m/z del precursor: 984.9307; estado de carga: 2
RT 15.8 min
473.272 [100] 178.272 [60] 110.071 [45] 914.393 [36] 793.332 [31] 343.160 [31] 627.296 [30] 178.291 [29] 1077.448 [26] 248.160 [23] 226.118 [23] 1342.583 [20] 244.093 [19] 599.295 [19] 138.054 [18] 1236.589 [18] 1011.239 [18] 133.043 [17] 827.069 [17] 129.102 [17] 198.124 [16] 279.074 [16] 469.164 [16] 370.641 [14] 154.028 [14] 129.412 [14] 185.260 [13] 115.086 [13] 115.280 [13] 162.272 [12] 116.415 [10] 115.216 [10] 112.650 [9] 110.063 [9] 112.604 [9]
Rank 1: VDQFHGTEYVC[Carbamidomethyl]C[Carbamidomethyl]PQTK (confidence 90%)
Modified residues: carbamidomethylation on C11 and carbamidomethylation on C12
Calculated mass: 1967.8506 Da
Precursor mass error: -1.9 ppm
Share of listed intensity explained: 58%
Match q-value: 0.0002
From protein: Amyloid beta precursor like protein 2 (APLP2, Q06481)
Neutral mass: 1967.847 Da
Specificity: one end was not made by the enzyme
Annotation: imm H 110.071, y1-H2O 129.102, imm C(cam) 133.043, internal-PQ-CO 198.124, internal-PQ 226.118, internal-DQ 244.093, y2 248.160, b3 343.160, y4 473.272, a5 599.295, b5 627.296, y6 793.332, b8 914.393, b9 1077.448, y11 1342.583

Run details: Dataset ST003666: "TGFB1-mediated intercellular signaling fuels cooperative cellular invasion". Biological source: Homo sapiens. Conditioned media from leader and follower cultures; label-free LC-MS/MS proteomics on Orbitrap Fusion Lumos, searched against human UniProtKB/Swiss-Prot. Sample details: material: conditioned medium; strain: follower subpopulation. Enzyme used for proteolysis: trypsin. Fragmentation was carried out by HCD, with Thermo Orbitrap Fusion Lumos Tribrid as the instrument.